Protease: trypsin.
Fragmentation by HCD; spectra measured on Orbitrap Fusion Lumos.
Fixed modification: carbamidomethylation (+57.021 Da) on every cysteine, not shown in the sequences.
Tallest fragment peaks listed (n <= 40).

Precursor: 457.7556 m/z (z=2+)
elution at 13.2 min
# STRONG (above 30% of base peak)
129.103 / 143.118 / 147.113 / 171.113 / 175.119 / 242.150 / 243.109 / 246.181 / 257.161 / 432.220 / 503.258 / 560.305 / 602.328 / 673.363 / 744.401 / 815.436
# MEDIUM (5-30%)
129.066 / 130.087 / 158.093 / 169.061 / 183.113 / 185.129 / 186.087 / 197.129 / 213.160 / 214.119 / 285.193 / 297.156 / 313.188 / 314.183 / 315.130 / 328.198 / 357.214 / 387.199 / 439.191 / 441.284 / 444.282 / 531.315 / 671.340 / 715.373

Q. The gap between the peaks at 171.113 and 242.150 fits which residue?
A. Peak-to-peak difference 71.037; matches alanine (A), residue mass 71.037.

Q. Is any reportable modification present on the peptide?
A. No, there is none to report.

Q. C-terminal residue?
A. Arginine, i.e. R.

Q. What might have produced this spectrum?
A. VAAAVAGAER
Certainty: very high

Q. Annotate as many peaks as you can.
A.
internal AG	129.066
a2	143.118
y1-17	158.093
b2	171.113
y1	175.119
internal AAA	214.119
b3	242.150
a4	285.193
b4	313.188
y4	432.220
y5	503.258
y6	602.328
y7	673.363
y8	744.401
y9	815.436